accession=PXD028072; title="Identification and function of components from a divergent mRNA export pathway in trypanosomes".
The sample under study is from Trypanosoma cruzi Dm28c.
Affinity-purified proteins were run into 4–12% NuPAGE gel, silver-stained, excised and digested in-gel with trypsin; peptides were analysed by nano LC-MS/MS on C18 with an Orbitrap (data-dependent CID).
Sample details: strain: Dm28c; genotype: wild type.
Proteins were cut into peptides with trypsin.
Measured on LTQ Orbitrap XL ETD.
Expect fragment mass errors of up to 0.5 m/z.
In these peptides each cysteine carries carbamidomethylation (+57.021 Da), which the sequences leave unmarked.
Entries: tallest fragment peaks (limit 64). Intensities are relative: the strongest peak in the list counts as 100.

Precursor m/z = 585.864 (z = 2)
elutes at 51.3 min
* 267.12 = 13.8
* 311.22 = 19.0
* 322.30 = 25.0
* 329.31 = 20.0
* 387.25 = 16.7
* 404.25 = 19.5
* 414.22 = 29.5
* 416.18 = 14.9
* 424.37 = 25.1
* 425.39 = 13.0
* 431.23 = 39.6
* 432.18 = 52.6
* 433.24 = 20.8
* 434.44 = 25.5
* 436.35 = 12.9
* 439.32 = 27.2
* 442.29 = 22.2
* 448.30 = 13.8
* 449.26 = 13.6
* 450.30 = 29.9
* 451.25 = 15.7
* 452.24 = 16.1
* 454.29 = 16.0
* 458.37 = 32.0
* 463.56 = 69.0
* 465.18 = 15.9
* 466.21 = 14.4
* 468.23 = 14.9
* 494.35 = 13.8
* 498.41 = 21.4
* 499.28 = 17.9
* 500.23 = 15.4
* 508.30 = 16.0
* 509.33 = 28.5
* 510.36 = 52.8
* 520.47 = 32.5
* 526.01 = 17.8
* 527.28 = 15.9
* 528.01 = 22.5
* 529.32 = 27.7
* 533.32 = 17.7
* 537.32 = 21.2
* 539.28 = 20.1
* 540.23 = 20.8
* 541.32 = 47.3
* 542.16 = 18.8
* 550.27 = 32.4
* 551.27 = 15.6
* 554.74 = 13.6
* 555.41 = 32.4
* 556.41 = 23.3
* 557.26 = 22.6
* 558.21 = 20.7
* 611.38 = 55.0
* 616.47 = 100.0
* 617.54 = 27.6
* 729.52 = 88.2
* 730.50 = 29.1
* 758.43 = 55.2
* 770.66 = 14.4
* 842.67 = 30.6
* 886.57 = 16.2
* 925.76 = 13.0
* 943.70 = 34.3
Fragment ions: y4 (458.37) | y5 (529.32) | y6 (616.47) | y7 (729.52) | y8 (842.67) | y9 (943.70) | b3 (329.31) | b4 (442.29) | b5 (555.41) | b3-H2O (311.22) | b4-H2O (424.37) | b5-H2O (537.32) | a4 (414.22) | y6 13C (617.54) | y7 13C (730.50)
Peptide call: INTLISAGIIR 99%
Mods: none; Formula: C52H95N15O15; Explained intensity: 32%; Bond coverage: 6 of 10; Protein match: Stress-induced protein sti1 (TCDM_07494, V5AUF3); Protein positions: 543-553; Species: Trypanosoma cruzi; Order not shown by the fragments: I1-N2, G8-R11